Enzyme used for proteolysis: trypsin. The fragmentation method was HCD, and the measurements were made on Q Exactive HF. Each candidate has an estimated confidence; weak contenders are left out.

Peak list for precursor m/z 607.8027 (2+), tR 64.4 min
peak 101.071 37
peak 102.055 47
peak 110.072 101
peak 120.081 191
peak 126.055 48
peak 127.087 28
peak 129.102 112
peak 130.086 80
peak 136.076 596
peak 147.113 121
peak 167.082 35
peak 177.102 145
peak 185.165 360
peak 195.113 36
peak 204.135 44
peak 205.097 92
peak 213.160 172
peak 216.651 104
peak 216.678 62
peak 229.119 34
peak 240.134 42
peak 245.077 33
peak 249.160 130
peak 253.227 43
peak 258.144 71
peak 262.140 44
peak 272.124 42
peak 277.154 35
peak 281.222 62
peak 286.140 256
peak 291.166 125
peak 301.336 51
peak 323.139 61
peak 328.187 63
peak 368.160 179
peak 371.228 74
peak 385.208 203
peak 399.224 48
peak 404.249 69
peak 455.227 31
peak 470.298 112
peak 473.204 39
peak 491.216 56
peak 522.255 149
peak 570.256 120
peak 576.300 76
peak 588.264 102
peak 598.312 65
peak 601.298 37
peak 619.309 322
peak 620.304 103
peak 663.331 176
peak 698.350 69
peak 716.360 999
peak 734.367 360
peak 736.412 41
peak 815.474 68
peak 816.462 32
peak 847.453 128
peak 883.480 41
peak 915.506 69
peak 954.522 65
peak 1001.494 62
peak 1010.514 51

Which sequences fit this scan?
GFYIASGDISGK
Est. probability: 0.90

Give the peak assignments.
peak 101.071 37 ?
peak 102.055 47 ?
peak 110.072 101 ?
peak 120.081 191 F immonium
peak 126.055 48 ?
peak 127.087 28 ?
peak 129.102 112 y1-H2O
peak 130.086 80 y1-NH3
peak 136.076 596 Y immonium
peak 147.113 121 y1
peak 167.082 35 ?
peak 177.102 145 a2
peak 185.165 360 ?
peak 195.113 36 ?
peak 204.135 44 y2
peak 205.097 92 b2
peak 213.160 172 ?
peak 216.651 104 ?
peak 216.678 62 ?
peak 229.119 34 internal DI
peak 240.134 42 internal ISG-H2O
peak 245.077 33 ?
peak 249.160 130 internal YI-CO
peak 253.227 43 ?
peak 258.144 71 internal ISG
peak 262.140 44 ?
peak 272.124 42 ?
peak 277.154 35 internal YI
peak 281.222 62 ?
peak 286.140 256 internal GDI
peak 291.166 125 y3
peak 301.336 51 ?
peak 323.139 61 ?
peak 328.187 63 ?
peak 368.160 179 b3
peak 371.228 74 ?
peak 385.208 203 ?
peak 399.224 48 ?
peak 404.249 69 y4
peak 455.227 31 ?
peak 470.298 112 ?
peak 473.204 39 ?
peak 491.216 56 ?
peak 522.255 149 ?
peak 570.256 120 ?
peak 576.300 76 y6
peak 588.264 102 ?
peak 598.312 65 ?
peak 601.298 37 ?
peak 619.309 322 ?
peak 620.304 103 ?
peak 663.331 176 y7
peak 698.350 69 ?
peak 716.360 999 y8-H2O
peak 734.367 360 y8
peak 736.412 41 ?
peak 815.474 68 ?
peak 816.462 32 ?
peak 847.453 128 y9
peak 883.480 41 ?
peak 915.506 69 ?
peak 954.522 65 ?
peak 1001.494 62 ?
peak 1010.514 51 y10

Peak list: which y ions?
y1, y2, y3, y4, y6, y7, y8, y9 and y10.